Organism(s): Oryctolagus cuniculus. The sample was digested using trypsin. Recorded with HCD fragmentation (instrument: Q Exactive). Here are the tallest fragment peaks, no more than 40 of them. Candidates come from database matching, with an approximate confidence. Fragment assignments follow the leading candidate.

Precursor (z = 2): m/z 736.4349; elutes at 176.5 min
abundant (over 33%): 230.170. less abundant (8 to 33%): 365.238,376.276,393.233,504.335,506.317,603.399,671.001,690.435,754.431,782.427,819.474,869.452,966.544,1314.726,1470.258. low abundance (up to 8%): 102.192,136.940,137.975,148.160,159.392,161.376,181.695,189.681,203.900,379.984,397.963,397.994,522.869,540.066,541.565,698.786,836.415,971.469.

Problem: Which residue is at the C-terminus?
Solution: It is lysine (K).

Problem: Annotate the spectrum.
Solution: intact tag (230.170), b1+ (393.233), y1+ (376.276), y3+ (504.335), a1+ (365.238), b4+ (782.427), y5+ (690.435), b2+ (506.317), b5+ (869.452), y6+ (819.474), y7+ (966.544), y4+ (603.399), a4+ (754.431)

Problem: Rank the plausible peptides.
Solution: [+229.1629]-YIFESVGAK[+229.1629]
Match confidence: 99%
Next best: none in contention